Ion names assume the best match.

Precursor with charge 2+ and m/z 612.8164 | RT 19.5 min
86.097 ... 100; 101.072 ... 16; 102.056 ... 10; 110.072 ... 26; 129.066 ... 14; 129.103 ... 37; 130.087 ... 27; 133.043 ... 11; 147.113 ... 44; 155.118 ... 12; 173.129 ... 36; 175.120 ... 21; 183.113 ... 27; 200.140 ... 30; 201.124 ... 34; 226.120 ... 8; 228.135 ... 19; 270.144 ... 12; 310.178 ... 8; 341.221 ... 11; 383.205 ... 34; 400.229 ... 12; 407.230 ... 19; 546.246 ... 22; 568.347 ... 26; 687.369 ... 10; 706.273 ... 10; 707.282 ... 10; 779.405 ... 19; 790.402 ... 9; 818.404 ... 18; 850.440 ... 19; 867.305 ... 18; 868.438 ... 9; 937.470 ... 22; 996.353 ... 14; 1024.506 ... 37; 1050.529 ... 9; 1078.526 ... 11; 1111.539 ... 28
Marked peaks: 147.113 [y1]; 310.178 [y2]; 407.230 [y3]; 779.405 [y6]; 850.440 [y7]; 937.470 [y8]; 1024.506 [y9]; 1111.539 [y10]; 201.124 [b2]; 818.404 [b8]; 1078.526 [b10]; 129.103 [y1-18]; 130.087 [y1-17]; 183.113 [b2-18]; 270.144 [b3-18]; 173.129 [a2]; 790.402 [a8]; 1050.529 [a10]; 383.205 [REP internal]; 86.097 [L/I immonium]; 102.056 [E immonium]
Best hit: LSSSASREPYK (high)
Molecular formula: C52H85N15O19; Precursor mass error: +3.0 ppm; Share of listed intensity explained: 65%; Bond coverage: 8 of 10; Precursor neutral mass: 1223.618 Da

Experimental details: Taxonomy: Homo sapiens. Experimental condition: material: cell line; strain: CAOV3. Protein digestion was performed with trypsin. Fragmentation type: HCD.